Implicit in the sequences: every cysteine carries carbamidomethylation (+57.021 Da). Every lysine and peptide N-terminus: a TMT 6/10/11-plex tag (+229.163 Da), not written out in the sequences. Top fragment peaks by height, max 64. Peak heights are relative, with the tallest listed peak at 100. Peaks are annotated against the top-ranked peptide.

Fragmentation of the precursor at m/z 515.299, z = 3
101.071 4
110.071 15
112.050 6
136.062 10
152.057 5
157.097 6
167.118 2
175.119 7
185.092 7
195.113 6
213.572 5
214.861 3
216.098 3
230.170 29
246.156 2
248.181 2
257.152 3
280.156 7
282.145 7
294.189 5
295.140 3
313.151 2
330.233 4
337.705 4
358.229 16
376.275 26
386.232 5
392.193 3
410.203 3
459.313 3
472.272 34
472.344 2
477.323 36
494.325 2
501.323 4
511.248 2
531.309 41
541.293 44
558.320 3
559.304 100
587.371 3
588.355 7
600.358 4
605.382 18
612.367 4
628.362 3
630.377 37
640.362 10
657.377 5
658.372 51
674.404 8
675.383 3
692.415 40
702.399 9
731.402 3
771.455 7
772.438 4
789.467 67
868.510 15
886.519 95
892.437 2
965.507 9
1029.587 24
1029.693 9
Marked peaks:
* 376.275 = y1 +K
* 477.323 = y2 +T
* 605.382 = y3 +Q
* 692.415 = y4 +S
* 789.467 = y5 +P
* 886.519 = y6 +P
* 358.229 = b1 +Q
* 472.272 = b2 +N
* 559.304 = b3 +S
* 658.372 = b4 +V
* 459.313 = y2-H2O
* 587.371 = y3-H2O
* 588.355 = y3-NH3
* 294.189 = y3-H2O 2+
* 674.404 = y4-H2O
* 675.383 = y4-NH3
* 337.705 = y4-H2O 2+
* 771.455 = y5-H2O
* 772.438 = y5-NH3
* 386.232 = y5-H2O 2+
* 868.510 = y6-H2O
* 541.293 = b3-H2O
* 640.362 = b4-H2O
* 330.233 = a1
* 531.309 = a3
* 630.377 = a4
* 157.097 = int. PS-CO
* 167.118 = int. PP-CO
* 185.092 = int. PS
* 195.113 = int. PP
* 216.098 = int. SQ
* 282.145 = int. PPS
* 295.140 = int. PSQ-H2O
* 313.151 = int. PSQ
* 410.203 = int. PPSQ
* 511.248 = int. PPSQT
* 101.071 = imm Q
* 230.170 = tag ion
ID: QNSVPPSQTK, confident
Modifications: only the fixed ones
Chemical formula: C61[13C]8H116N16[15N]2O21
Calculated monoisotopic mass: 1542.8772 Da
Share of listed intensity explained: 84%
Cleavages seen: 9 of 9
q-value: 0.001
Protein match: Protein LYRIC (MTDH, Q86UE4)
Organism: Homo sapiens
Order taken from the database: none

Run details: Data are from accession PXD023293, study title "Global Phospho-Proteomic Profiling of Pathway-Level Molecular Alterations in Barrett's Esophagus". The sample originates from Homo sapiens. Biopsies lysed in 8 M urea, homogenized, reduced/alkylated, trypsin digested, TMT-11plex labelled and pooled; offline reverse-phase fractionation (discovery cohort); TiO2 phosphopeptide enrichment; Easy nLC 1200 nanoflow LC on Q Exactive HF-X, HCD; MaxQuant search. Recorded for this sample: material: esophageal biopsy; multiplexed: Barrett's esophagus, paired adjacent normal and non-Barrett's control biopsies. Proteins were subjected to digestion with trypsin. Note that the instrument was Q Exactive HF-X. Processing: isotope clusters collapsed and converted to charge 1; other peaks left as measured.